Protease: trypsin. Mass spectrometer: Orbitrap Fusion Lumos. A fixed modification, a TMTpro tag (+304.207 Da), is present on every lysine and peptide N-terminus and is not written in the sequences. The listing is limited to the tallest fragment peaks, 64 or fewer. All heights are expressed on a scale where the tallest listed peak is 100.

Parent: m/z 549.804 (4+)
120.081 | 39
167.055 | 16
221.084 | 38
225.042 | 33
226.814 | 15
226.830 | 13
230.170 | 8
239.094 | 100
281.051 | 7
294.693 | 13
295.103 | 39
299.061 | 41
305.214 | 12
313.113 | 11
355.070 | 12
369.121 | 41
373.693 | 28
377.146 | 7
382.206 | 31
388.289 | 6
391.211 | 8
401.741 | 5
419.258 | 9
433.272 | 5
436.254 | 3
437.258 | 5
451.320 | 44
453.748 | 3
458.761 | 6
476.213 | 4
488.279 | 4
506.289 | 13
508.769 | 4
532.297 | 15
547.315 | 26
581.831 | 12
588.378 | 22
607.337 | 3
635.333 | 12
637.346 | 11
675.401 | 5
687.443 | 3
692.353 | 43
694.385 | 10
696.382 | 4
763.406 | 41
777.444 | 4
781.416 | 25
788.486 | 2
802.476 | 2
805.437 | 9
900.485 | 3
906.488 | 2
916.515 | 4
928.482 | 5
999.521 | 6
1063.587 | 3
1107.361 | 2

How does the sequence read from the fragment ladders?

Converting the precursor at m/z 549.804 (4+) to neutral mass gives 2195.187 Da.

y series, read from the C-terminus, beginning at water plus a proton (19.018):
y1 451.320: +432.302 = K(+304.21)
y2 588.378: +137.058 = H
y3 687.443: +99.065 = V
y4 802.476: +115.033 = D
y5 916.515: +114.039 = N
y6 1063.587: +147.072 = F
Subtracting the last y ion from MH+: 1132.61 = a stretch that the mass alone does not identify

For the b series, read from the N-terminus and start from a proton (1.007):
b1 419.258: +418.251 = N with the terminal +304.21
b2 506.289: +87.031 = S
b3 635.333: +129.044 = E
b4 692.353: +57.020 = G
b5 805.437: +113.084 = L/I
b6 906.488: +101.051 = T

The complement of y 1063.587 lies 227.13 from b 906.488: perhaps A + R, or L/I + N, or Q + V (order unknown)

These steps get as far as NSEGLT<227.13>FNDVHK, leaving the gaps open. Mass does not tell L from I, so L stands for either.

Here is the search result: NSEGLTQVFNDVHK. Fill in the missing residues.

QV weighs 227.127, for the gap of 227.13.
Its calculated mass is 2195.183 Da, and the precursor gives 2195.187.

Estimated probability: 99%
Peak assignments: 120.081 [imm F], 294.693 [y(2)^2], 305.214 [tag ion], 377.146 [internal FND], 401.741 [y(4)^2], 419.258 [b(1)], 451.320 [y(1)], 458.761 [y(5)^2], 476.213 [internal VFND], 488.279 [b(2)-18], 506.289 [b(2)], 532.297 [y(6)^2], 581.831 [y(7)^2], 588.378 [y(2)], 607.337 [a(3)], 635.333 [b(3)], 637.346 [y(8)-17^2], 687.443 [y(3)], 692.353 [b(4)], 696.382 [y(9)^2], 777.444 [a(5)], 802.476 [y(4)], 805.437 [b(5)], 906.488 [b(6)], 916.515 [y(5)], 1063.587 [y(6)]